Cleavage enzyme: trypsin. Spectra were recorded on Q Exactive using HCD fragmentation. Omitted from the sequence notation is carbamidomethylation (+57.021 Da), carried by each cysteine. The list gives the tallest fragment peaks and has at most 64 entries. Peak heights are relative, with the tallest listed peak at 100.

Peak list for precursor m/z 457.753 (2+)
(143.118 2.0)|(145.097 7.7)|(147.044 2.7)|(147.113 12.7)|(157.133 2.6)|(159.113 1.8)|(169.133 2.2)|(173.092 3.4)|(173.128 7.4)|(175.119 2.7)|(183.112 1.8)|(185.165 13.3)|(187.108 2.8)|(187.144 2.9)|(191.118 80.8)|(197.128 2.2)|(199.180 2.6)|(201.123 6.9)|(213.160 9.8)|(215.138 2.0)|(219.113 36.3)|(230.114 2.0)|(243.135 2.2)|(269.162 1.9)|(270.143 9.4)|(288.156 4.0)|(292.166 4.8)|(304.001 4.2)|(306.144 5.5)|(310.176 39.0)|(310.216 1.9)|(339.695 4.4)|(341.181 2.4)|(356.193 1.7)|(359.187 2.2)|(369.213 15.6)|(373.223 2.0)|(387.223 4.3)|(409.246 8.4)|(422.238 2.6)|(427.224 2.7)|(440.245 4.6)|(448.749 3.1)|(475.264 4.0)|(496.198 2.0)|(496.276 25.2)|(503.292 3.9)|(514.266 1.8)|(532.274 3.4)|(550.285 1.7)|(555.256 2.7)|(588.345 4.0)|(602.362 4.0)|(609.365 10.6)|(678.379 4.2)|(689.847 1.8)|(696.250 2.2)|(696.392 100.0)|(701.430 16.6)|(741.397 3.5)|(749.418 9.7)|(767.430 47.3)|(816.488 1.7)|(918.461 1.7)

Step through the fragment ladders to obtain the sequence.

The uncharged mass of the precursor at m/z 457.753 (2+) is 913.491 Da.

From a start of water plus a proton (19.018), the y ions read from the C-terminal end:
y1 147.113: +128.095 = K
y2 310.176: +163.063 = Y
y3 409.246: +99.070 = V
y4 496.276: +87.030 = S
y5 609.365: +113.089 = L/I
y6 696.392: +87.027 = S
y7 767.430: +71.038 = A
Remainder from the last y ion to MH+: 147.07 = F

b series, read from the N-terminus, starting from a proton (1.007):
b2 219.113: +218.106 = possibly A + F (order not shown)
b3 306.144: +87.031 = S

The matched peptide is FASLSVYK, calculated mass 913.491 Da. The steps do not tell L from I, so the letters chosen there are not shown by the ladders.

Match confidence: almost certain
Labelled peaks: 147.113 (y1+); 159.113 (internal SV-CO); 173.128 (internal SL-CO); 183.112 (internal SL-H2O); 187.108 (internal SV); 191.118 (a2+); 201.123 (internal SL); 219.113 (b2+); 270.143 (internal SLS-H2O); 288.156 (internal SLS); 292.166 (y2-H2O+); 306.144 (b3+); 310.176 (y2+); 339.695 (y6-H2O++); 387.223 (internal SLSV); 409.246 (y3+); 448.749 (precursor-H2O++); 496.276 (y4+); 609.365 (y5+); 678.379 (y6-H2O+); 696.392 (y6+); 749.418 (y7-H2O+); 767.430 (y7+)